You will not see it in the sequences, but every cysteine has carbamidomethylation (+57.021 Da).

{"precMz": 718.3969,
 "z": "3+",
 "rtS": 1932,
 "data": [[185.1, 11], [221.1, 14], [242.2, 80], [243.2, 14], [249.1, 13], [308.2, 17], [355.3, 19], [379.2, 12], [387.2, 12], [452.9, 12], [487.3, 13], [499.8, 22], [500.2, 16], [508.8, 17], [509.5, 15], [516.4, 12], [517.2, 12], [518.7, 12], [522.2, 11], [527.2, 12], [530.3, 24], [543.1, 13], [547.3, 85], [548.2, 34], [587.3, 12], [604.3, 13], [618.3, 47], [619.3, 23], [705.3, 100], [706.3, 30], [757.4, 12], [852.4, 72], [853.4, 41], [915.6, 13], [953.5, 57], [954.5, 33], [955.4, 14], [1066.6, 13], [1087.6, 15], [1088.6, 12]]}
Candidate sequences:
1. LQIKPYTATALTFSAPAFGR: confident
Share of listed intensity explained: 72%
Bonds covered: 11 of 19
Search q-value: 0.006
Residues whose order the peaks leave open: L1-Q2, K4-A8, P16-A17, F18-R20
Fragment assignments: 242.2 [b2], 355.3 [b3], 379.2 [y3], 508.8 [b9++], 530.3 [y5-NH3], 547.3 [y5], 548.2 [y5 isotope], 618.3 [y6], 619.3 [y6 isotope], 705.3 [y7], 706.3 [y7 isotope], 852.4 [y8], 853.4 [y8 isotope], 915.6 [b8], 953.5 [y9], 954.5 [y9 isotope], 1066.6 [y10], 1087.6 [b10], 1088.6 [b10 isotope]

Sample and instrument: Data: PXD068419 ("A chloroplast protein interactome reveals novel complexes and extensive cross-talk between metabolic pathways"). This sample is of Chlamydomonas reinhardtii origin. Affinity purification-mass spectrometry of Venus-3xFLAG-tagged chloroplast proteins in Chlamydomonas reinhardtii was used to map chloroplast protein-protein interactions. Each tagged bait line was purified twice from independently grown cultures, and co-purifying proteins were identified by LC-MS/MS. Sample details: material: cells; genotype: expressing Venus-3xFLAG-tagged chloroplast protein; treatment: anti-FLAG affinity purification; medium: TP medium, air bubbling, 150 umol photons m-2 s-1 light; extract: FLAG pull-down eluate, in-gel tryptic digest. The digest was prepared with trypsin. Instrument for these spectra: Orbitrap Fusion Lumos. Fragment tolerance: 0.5 m/z.